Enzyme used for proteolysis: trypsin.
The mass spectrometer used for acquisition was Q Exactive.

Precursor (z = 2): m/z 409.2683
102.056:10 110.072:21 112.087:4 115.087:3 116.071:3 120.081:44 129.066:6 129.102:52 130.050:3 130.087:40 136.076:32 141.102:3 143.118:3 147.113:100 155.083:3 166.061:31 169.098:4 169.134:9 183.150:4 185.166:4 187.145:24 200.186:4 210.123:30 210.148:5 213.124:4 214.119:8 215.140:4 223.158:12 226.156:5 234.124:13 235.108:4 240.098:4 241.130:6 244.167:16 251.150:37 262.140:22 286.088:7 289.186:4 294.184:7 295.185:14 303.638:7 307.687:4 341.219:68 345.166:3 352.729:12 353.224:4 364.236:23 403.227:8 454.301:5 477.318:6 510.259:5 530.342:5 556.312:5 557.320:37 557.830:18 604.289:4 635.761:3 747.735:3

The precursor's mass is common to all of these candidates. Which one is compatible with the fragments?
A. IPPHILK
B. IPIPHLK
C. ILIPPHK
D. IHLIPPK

Option D. The counts of b and y ions that match are 2 for A, 2 for B, 2 for C and 8 for D.

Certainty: almost certain
Ions assigned:
- 147.11: y1+
- 244.17: y2+
- 341.22: y3+
- 454.30: y4+
- 352.73: y6++
- 251.15: b2+
- 364.24: b3+
- 477.32: b4+
- 129.10: y1-H2O+
- 130.09: y1-NH3+
- 226.16: y2-H2O+
- 223.16: a2+
- 110.07: immonium H